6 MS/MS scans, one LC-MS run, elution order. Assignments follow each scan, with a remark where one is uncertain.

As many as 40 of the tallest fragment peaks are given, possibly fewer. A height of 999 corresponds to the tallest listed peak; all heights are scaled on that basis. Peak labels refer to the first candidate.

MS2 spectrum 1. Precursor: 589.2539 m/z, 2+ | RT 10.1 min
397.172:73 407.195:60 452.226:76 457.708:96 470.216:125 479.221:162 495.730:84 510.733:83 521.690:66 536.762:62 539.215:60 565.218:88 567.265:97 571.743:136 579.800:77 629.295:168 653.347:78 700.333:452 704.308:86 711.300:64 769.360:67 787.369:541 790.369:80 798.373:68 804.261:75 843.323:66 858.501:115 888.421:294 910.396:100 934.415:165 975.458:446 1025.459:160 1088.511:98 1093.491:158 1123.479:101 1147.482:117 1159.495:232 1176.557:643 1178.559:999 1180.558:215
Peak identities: 629.295 (y5) | 700.333 (y6 +A) | 787.369 (y7 +S) | 888.421 (y8 +T) | 975.458 (y9 +S) | 843.323 (b8) | 769.360 (y7-H2O) | 479.221 (y9-H2O(2+))
Sequence: DSSTSAYMTSK
Estimated confidence: 98%
Modifications: none | Precursor mass error: -3.1 ppm | Stretches of unproven order: D1-S2, Y7-M8, T9-K11

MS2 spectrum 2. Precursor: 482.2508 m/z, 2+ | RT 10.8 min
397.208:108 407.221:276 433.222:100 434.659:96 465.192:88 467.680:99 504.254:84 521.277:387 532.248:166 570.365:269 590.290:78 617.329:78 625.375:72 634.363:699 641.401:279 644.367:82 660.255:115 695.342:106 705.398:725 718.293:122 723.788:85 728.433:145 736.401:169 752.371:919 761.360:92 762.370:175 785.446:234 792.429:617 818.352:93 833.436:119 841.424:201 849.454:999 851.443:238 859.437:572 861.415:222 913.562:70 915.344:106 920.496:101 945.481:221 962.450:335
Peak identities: 521.277 (y4) | 634.363 (y5 +L) | 705.398 (y6 +A) | 792.429 (y7 +S) | 849.454 (y8 +G) | 504.254 (y4-NH3) | 570.365 (y5-CH4SO) | 617.329 (y5-NH3) | 641.401 (y6-CH4SO) | 728.433 (y7-CH4SO)
Sequence: NGSALNLM[+15.9949]K
Estimated confidence: 95%
Modifications: oxidation on M8 | Precursor mass error: +1.6 ppm | Stretches of unproven order: N6-K9

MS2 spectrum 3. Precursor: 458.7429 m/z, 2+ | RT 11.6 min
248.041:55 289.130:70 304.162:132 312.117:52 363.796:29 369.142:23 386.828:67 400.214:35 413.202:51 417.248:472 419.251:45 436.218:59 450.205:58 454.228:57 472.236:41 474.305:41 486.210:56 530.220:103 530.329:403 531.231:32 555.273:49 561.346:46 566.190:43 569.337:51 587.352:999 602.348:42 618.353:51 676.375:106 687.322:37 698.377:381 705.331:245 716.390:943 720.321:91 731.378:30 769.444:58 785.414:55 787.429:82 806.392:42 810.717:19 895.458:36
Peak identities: 304.162 (y2 +ER) | 417.248 (y3 +I) | 530.329 (y4 +I) | 587.352 (y5 +G) | 716.390 (y6 +E) | 787.429 (y7 +A) | 400.214 (y3-NH3) | 569.337 (y5-H2O) | 698.377 (y6-H2O) | 312.117 (b3-H2O) | 369.142 (b4-H2O)
Sequence: EAEGIIER
Estimated confidence: 98%
Modifications: none | Precursor mass error: +5.5 ppm | Source protein: Beta-adaptin protein C (AM587_10008994, W2P8X7) | Stretches of unproven order: E7-R8

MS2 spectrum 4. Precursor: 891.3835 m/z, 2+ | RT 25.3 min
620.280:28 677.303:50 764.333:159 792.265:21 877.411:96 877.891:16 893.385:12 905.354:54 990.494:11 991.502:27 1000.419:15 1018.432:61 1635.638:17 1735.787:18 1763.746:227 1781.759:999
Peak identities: no assignments
Sequence: unknown

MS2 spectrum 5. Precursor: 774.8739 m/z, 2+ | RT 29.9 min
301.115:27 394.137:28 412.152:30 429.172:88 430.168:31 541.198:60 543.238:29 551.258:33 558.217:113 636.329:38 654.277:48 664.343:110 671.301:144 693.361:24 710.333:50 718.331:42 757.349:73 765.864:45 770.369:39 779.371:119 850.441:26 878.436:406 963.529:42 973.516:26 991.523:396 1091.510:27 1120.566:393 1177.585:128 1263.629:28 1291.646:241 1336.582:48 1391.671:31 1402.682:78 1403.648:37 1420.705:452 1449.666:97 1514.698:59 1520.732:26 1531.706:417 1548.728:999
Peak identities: no assignments
Sequence: not identified

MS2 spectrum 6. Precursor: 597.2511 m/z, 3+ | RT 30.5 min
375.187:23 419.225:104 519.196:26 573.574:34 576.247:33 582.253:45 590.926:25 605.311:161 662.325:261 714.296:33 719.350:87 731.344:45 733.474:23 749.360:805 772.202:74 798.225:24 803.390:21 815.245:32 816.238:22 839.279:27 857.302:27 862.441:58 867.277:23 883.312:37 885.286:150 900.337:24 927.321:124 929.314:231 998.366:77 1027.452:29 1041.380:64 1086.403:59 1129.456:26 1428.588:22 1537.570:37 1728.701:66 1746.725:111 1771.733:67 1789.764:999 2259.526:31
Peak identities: no assignments
Sequence: no peptide assigned

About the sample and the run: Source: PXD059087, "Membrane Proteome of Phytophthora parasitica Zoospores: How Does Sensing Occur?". The sample comes from Phytophthora nicotianae. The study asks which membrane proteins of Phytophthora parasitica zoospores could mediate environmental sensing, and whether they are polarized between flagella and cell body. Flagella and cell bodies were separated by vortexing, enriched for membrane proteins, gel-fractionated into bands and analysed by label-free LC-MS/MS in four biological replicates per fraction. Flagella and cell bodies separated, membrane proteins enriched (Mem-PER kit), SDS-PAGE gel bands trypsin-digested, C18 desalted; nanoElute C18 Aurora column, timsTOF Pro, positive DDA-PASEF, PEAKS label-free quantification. Sample details: material: zoospore cell body membrane fraction; time: zoospore stage; medium: V8 liquid medium, then 2% water agar for 7 days, zoospores released in water; extract: membrane-enriched (Mem-PER), SDS-PAGE gel band in-gel tryptic digest. The proteins underwent trypsin digestion. MS/MS acquired on timsTOF Pro.